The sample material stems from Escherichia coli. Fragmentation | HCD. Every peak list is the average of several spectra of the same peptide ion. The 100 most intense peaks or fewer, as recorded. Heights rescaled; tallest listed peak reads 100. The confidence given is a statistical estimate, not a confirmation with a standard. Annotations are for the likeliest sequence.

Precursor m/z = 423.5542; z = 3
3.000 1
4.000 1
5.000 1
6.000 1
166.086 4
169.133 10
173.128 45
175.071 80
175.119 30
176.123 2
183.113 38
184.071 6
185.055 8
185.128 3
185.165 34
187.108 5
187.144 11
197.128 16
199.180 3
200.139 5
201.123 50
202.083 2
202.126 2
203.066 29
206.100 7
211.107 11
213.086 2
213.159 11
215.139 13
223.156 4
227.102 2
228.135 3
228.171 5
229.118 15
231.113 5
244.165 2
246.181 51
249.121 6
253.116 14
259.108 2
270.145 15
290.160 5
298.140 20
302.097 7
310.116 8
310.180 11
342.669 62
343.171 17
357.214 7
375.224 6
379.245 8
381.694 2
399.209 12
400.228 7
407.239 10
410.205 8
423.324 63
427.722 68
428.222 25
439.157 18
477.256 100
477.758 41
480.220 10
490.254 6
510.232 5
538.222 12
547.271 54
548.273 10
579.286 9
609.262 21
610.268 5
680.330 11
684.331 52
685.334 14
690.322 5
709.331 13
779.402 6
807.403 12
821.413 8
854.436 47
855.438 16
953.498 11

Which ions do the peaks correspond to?
173.128: internal SI-CO, 175.071: a2, 183.113: internal SI-H2O, 185.055: b2-H2O, 185.165: internal IV-CO, 201.123: internal SI, 202.126: internal SI iso1, 203.066: b2, 211.107: internal EV-H2O, 213.159: internal IV, 228.171: y2-H2O, 229.118: internal EV, 246.181: y2, 298.140: b3-H2O, 302.097: internal GDE, 310.116: internal HGD, 342.669: y6(2+), 343.171: y6(2+) iso1, 357.214: y3-H2O, 375.224: y3, 399.209: y7(2+), 407.239: internal VGLH, 427.722: y8(2+), 428.222: y8(2+) iso1, 439.157: internal HGDE, 477.256: y9(2+), 477.758: y9(2+) iso1, 490.254: y4, 547.271: y5, 548.273: y5 iso1, 684.331: y6, 685.334: y6 iso1, 779.402: b8, 854.436: y8, 855.438: y8 iso1, 953.498: y9

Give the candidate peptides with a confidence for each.
DSIVGLHGDEVK
Estimated confidence: 0.99

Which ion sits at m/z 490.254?
The annotation at m/z 490.254 is y4, which stands for the last 4 residues (DEVK), charge 1+.

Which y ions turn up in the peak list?
y2, y3, y4, y5, y6, y7, y8 and y9.

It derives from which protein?
UPF0235 protein YggU (yggU, P52060), residues 24 to 35.